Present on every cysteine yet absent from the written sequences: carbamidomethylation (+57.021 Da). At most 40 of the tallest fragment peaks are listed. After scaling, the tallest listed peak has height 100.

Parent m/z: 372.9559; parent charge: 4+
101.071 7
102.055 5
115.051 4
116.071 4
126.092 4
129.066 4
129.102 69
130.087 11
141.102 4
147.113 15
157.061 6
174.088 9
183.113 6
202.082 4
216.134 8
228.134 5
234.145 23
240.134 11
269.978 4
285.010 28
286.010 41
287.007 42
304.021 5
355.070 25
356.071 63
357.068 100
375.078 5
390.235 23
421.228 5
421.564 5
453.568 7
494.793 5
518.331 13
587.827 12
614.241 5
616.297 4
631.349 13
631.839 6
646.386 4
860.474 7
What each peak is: 101.071 immonium Q, 102.055 immonium E, 129.102 y(1)-H2O, 130.087 y(1)-NH3, 147.113 y(1), 216.134 y(6)³⁺, 228.134 b(2), 234.145 y(2), 390.235 y(4), 421.228 y(12)³⁺, 421.564 y(12)³⁺ 13C, 494.793 y(9)²⁺, 518.331 y(5), 587.827 y(11)²⁺, 631.349 y(12)²⁺, 646.386 y(6), 860.474 y(8)
Sequence: LNSGEKDVQKGVSK
Confidence in the match: high
Elemental formula: C62H109N19O23 | Calculated monoisotopic mass: 1487.7944 Da | Precursor error: +0.1 ppm | Bonds covered: 9 of 13 | From protein: Semenogelin-2 (SEMG2, Q02383) | Measured neutral mass: 1487.794 Da | Residues the ladder does not order: L1-N2, G4-E5, D7-V8, G11-V12

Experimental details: Species: Homo sapiens. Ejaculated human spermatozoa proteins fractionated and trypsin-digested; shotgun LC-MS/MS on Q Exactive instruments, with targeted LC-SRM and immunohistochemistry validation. The proteins had been digested by trypsin. Fragmentation type: HCD.